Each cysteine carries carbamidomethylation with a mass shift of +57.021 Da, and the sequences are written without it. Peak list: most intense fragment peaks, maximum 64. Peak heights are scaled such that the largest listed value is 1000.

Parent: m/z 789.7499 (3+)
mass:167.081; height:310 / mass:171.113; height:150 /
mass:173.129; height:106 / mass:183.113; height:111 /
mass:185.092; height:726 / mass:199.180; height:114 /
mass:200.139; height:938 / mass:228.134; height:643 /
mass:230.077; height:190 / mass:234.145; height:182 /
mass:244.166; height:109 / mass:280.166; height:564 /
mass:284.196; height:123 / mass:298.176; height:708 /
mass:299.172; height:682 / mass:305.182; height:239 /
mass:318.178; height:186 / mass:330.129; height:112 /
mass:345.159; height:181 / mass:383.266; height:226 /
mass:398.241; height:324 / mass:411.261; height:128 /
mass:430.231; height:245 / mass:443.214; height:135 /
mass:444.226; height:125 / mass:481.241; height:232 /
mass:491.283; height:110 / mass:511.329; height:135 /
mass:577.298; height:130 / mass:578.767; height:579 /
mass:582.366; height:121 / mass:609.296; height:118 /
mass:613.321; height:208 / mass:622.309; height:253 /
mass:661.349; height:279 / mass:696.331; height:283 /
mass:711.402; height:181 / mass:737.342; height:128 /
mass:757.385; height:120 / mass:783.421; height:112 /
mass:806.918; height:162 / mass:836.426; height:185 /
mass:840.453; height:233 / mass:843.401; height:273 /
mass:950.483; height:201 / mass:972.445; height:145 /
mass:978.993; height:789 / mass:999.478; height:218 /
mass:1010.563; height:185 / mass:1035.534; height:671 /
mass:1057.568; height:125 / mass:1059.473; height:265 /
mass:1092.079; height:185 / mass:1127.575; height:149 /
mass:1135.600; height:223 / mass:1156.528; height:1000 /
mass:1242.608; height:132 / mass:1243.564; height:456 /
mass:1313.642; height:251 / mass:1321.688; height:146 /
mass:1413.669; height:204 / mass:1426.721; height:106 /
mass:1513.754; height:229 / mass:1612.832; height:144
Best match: PSIIGGMVVSIADKYVDMSVASK
Probability correct: 0.99
PTMs: none; Error: +2.2 ppm; Matched intensity: 47%; Backbone bonds with an ion: 17 of 22; Protein's organism: Psylliodes chrysocephalus; Observed mass: 2366.228 Da; Residues the ladder does not order: G6-V8, D17-M18, S19-V20, S22-K23
Fragment annotation:
- y2, 234.145
- y3, 305.182
- y5, 491.283
- y7, 737.342
- y8, 836.426
- y9, 999.478
- y10, 1127.575
- y11, 1242.608
- y12, 1313.642
- y13, 1426.721
- y14, 1513.754
- y14++, 757.385
- y15, 1612.832
- y15++, 806.918
- y18++, 950.483
- y19++, 978.993
- y20++, 1035.534
- y21++, 1092.079
- y22++, 1135.600
- b2, 185.092
- b3, 298.176
- b4, 411.261
- b2-H2O, 167.081
- b3-H2O, 280.166
- a4, 383.266
- int. IGG, 228.134
- int. IIG, 284.196
- int. GGMV, 345.159

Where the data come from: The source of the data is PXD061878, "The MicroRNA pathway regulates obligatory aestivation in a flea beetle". Taxon: Psylliodes chrysocephalus. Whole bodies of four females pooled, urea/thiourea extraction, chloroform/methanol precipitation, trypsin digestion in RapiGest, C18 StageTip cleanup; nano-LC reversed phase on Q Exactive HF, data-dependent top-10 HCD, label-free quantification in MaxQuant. The sample: material: whole body, adult females (pool of 4). The proteins underwent trypsin digestion. The data were collected using HCD fragmentation.